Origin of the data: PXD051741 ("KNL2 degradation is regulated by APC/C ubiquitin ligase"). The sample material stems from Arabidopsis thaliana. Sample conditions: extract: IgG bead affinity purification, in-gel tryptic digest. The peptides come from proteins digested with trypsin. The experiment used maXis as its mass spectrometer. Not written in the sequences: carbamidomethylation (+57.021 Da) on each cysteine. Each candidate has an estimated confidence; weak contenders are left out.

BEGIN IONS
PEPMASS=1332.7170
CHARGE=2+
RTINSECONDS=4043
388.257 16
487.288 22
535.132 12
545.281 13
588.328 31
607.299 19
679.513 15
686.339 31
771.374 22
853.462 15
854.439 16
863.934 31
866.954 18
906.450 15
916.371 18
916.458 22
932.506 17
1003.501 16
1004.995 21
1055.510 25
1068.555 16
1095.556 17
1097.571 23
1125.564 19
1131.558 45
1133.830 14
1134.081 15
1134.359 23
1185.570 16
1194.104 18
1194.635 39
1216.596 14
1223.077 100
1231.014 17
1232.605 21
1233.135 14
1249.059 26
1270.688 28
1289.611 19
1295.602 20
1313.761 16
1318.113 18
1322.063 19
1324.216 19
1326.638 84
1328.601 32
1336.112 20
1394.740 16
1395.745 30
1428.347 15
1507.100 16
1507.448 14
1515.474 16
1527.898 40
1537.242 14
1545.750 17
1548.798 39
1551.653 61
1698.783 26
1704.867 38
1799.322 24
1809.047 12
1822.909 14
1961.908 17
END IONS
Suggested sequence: VLILDSETVSNVSIVYSQSELLQK (weak, 60%); alternatively other (weak, 40%)
Observed mass: 2663.419 Da
Interpreted peaks:
1194.64 → y10
1270.69 → b12
1324.22 → parent-NH3²⁺
1095.56 → y9
932.51 → y8
388.26 → y3
1394.74 → y12
853.46 → b8-H2O